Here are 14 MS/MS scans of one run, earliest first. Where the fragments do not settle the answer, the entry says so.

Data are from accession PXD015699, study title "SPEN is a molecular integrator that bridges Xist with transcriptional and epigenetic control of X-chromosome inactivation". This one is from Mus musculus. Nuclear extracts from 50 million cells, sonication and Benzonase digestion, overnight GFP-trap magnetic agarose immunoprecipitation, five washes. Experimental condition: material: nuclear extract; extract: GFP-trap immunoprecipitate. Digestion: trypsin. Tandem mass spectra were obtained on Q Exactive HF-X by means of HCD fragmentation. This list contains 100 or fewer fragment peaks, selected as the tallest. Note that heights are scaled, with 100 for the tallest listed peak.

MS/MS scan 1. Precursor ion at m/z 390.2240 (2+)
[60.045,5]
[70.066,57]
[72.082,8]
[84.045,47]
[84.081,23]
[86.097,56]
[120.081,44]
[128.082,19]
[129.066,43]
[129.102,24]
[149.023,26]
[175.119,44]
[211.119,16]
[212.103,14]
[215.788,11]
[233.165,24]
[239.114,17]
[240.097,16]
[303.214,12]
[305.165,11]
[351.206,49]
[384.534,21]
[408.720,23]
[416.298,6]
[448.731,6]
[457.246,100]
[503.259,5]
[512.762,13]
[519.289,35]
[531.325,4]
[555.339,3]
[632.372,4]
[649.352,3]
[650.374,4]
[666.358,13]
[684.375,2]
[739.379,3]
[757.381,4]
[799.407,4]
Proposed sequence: no reliable match

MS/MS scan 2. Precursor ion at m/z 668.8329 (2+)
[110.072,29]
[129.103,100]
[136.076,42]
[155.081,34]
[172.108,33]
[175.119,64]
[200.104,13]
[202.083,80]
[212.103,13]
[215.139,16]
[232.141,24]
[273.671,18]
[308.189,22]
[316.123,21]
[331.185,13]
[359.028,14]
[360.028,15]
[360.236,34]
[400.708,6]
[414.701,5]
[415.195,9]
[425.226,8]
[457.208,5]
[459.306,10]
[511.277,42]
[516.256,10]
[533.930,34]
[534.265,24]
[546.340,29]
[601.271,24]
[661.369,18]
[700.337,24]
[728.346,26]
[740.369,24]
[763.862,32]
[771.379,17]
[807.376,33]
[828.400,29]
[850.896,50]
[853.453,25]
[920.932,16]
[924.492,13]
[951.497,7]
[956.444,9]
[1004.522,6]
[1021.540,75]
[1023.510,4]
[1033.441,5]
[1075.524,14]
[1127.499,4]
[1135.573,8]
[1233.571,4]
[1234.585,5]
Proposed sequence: NSNLSQTSRSSR
Conf.: 30%
Could also be: something unlisted (prob. 70%)
Fragment annotation: 175.119 [y(1)], 202.083 [b(2)], 316.123 [b(3)], 511.277 [y(9)^2], 1004.522 [y(9)-NH3], 1021.540 [y(9)], 1075.524 [b(10)], 1135.573 [y(10)]

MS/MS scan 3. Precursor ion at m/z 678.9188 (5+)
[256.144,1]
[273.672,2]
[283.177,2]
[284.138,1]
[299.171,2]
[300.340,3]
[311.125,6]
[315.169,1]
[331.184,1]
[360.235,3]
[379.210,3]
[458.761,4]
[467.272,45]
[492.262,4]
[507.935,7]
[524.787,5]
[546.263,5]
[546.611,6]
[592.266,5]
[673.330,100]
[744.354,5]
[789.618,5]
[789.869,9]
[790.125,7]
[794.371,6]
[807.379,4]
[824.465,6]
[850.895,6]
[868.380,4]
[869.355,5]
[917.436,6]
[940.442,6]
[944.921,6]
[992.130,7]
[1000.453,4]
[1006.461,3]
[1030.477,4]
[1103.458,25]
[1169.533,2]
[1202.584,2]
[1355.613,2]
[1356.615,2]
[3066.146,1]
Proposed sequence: none found

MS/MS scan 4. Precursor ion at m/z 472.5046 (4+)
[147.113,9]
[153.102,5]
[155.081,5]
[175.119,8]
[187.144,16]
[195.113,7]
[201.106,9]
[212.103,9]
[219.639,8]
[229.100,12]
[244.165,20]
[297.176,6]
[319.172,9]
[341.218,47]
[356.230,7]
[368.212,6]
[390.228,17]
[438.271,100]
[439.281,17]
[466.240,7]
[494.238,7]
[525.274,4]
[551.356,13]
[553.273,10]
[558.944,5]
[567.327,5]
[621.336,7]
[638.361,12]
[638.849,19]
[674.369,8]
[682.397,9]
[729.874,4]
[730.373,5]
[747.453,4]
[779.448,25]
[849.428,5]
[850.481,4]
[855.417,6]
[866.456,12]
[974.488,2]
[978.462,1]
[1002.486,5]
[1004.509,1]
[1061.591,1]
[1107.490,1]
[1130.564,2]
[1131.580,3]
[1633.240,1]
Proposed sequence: none found
Seems to contain ions of: LKNPNAPMLPPPK, 3+, precursor 472.94. Ions: 147.113 [y(1)], 244.165 [y(2)], 341.218 [y(3)], 356.230 [b(3)], 438.271 [y(4)], 551.356 [y(5)], 567.327 [b(5)], 638.361 [b(6)], 682.397 [y(6)], 779.448 [y(7)], 850.481 [y(8)], 866.456 [b(8)]

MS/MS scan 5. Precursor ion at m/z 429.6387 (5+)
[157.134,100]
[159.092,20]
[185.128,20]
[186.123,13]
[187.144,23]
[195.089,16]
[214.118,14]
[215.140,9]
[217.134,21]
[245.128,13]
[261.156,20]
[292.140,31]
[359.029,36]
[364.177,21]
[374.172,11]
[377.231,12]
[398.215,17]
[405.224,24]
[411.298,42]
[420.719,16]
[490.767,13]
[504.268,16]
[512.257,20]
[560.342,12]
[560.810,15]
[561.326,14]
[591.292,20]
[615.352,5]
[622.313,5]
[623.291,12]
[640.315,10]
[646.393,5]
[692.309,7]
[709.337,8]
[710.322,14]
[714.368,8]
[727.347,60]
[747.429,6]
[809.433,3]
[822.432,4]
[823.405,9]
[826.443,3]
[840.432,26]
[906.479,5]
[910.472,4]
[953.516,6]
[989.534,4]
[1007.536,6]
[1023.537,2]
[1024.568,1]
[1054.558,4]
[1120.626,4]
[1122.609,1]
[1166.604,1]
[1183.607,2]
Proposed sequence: unassigned

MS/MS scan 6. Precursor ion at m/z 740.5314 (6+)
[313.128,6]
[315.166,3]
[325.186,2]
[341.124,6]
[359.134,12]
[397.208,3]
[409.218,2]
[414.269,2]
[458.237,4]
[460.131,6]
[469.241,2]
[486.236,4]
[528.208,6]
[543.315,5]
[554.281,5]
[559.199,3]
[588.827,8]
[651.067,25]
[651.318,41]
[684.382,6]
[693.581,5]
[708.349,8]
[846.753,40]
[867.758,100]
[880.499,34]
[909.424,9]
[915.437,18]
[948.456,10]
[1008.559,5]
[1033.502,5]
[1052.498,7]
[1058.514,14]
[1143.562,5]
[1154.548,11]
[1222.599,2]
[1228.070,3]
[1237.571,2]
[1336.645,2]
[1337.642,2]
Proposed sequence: unknown

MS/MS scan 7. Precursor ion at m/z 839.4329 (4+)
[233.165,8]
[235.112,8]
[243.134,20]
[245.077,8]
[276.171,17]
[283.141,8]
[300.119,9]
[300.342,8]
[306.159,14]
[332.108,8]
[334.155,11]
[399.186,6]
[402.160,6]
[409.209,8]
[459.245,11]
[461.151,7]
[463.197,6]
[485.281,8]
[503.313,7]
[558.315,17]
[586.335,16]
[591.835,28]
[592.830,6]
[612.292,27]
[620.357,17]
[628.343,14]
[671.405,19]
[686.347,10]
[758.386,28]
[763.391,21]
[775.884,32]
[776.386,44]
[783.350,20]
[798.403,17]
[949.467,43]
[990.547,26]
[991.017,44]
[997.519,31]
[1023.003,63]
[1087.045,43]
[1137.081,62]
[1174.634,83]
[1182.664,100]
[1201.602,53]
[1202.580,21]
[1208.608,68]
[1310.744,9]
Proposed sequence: ASEPAGGPRREDIVDTM(ox)VFKPSDVLLVHFR
Conf.: 90%
Molecular formula: C148H236N42O45S
Calculated monoisotopic mass: 3353.7190 Da
Precursor mass error: -4.9 ppm
Fragment annotation: 283.141 [int(PAGG)], 300.119 [int(PSD)], 399.186 [int(PSDV)], 459.245 [y(3)], 558.315 [y(4)], 591.835 [y(10)^2], 612.292 [b(12)^2], 671.405 [y(5)], 775.884 [b(15)^2], 776.386 [b(15)^2 13C], 949.467 [b(18)^2], 1023.003 [b(19)^2], 1087.045 [b(20)^2], 1182.664 [y(10)], 1310.744 [y(11)]

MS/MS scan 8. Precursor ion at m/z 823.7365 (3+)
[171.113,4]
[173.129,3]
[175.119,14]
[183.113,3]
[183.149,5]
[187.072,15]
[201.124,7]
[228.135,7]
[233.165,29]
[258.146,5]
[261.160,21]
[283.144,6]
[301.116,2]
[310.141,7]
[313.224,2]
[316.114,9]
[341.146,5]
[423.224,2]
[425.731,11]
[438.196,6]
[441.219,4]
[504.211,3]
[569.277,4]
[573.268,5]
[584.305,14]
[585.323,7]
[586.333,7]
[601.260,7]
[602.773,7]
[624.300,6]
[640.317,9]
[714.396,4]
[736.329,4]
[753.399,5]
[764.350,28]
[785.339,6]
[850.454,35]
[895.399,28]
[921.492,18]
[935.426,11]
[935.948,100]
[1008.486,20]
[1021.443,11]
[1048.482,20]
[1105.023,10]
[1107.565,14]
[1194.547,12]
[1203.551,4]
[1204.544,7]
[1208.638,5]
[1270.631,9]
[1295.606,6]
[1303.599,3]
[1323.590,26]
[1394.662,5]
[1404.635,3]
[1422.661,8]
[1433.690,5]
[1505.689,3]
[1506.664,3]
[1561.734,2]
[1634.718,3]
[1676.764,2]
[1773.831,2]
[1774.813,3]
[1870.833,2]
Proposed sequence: not identified
Seems to contain ions of: LRSYEDMIGEEVPPDQYYWAPLAQHER, 4+, precursor 823.89. Ions: 175.119 [y(1)], 441.219 [y(3)], 569.277 [y(4)], 640.317 [y(5)], 753.399 [y(6)], 850.454 [y(7)], 895.399 [b(7)], 921.492 [y(8)], 1008.486 [b(8)], 1107.565 [y(9)], 1194.547 [b(10)], 1270.631 [y(10)], 1323.590 [b(11)], 1422.661 [b(12)], 1433.690 [y(11)], 1773.831 [y(14)]

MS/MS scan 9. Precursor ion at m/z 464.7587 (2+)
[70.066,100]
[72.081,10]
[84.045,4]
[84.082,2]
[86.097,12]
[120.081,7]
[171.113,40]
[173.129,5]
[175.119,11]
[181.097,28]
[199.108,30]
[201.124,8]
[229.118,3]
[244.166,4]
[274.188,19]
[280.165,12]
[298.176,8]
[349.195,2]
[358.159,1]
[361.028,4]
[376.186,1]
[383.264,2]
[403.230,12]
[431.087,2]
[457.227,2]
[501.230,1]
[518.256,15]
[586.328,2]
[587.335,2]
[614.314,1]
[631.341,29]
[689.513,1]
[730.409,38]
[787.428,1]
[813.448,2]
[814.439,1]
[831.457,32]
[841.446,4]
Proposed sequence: unassigned

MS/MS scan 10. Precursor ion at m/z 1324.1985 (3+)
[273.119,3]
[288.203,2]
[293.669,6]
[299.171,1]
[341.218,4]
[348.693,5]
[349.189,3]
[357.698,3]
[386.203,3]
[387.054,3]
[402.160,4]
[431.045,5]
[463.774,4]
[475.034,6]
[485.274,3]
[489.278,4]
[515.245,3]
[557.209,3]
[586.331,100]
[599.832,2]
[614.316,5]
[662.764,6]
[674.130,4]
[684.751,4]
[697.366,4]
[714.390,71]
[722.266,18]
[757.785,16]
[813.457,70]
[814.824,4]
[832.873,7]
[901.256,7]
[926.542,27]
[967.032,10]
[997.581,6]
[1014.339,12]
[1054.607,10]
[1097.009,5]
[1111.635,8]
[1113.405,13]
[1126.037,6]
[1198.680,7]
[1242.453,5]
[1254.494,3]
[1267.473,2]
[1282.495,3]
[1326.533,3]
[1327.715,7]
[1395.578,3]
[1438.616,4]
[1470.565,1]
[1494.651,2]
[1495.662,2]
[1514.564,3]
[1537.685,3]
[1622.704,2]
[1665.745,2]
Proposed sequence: unidentified

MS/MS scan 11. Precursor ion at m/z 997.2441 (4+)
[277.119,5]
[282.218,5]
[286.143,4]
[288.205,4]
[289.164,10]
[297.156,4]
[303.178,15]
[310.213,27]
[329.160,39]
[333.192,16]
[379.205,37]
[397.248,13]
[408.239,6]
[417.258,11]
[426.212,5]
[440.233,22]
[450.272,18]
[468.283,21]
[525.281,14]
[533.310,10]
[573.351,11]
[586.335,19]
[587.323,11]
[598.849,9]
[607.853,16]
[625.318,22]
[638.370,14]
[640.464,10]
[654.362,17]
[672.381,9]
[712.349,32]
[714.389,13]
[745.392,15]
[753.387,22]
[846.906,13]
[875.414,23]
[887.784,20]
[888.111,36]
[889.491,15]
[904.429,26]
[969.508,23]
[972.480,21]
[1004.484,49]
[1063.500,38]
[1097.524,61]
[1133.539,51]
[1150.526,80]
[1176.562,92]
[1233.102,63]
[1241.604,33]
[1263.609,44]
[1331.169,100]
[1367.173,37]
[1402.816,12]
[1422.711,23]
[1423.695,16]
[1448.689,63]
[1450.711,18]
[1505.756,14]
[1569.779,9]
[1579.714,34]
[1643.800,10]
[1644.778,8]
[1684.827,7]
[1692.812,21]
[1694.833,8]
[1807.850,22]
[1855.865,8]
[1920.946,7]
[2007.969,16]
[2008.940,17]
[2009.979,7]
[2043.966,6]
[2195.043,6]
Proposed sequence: unidentified

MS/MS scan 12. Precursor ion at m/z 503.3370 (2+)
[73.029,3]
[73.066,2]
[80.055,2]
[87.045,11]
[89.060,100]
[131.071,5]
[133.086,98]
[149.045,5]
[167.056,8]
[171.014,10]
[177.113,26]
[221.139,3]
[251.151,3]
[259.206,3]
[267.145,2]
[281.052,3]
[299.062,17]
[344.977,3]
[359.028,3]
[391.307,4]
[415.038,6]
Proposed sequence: no peptide assigned

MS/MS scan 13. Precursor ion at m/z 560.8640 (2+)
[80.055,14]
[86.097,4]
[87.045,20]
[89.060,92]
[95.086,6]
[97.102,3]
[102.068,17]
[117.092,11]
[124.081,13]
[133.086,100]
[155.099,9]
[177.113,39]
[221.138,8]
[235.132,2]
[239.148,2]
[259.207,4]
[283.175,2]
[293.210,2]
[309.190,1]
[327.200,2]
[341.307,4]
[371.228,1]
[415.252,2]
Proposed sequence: not identified

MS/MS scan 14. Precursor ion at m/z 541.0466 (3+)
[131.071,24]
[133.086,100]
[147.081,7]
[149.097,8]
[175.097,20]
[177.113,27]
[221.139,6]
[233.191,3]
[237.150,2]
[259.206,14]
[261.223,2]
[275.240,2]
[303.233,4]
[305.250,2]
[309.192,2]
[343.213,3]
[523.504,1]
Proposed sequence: unassigned